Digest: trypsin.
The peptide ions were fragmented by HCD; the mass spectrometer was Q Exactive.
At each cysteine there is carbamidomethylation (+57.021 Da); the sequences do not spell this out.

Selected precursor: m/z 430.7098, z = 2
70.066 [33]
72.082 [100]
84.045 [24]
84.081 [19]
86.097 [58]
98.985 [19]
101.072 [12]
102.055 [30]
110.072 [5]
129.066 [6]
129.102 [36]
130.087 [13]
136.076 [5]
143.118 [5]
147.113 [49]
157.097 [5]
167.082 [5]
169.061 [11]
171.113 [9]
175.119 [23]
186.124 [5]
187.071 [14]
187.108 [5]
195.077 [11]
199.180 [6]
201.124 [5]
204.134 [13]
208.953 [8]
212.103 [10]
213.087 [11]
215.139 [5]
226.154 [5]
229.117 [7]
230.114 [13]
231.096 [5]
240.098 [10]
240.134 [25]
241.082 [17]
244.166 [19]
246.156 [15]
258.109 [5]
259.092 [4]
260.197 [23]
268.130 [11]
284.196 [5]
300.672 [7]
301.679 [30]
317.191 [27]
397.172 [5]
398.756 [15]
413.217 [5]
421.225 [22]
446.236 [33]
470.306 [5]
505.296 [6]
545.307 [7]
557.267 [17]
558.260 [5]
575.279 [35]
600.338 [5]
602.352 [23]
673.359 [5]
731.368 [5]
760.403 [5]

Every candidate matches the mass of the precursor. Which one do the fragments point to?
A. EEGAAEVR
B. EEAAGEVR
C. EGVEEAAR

C = EGVEEAAR.

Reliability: firm, 99%
Fragment assignments: 72.082 (immonium V); 575.279 (y5); 446.236 (y4); 102.055 (a1); 317.191 (y3); 84.045 (immonium E-H2O); 175.119 (y1); 557.267 (y5-H2O); 246.156 (y2); 187.071 (b2); 169.061 (b2-H2O); 268.130 (b3-H2O); 731.368 (y7); 397.172 (b4-H2O)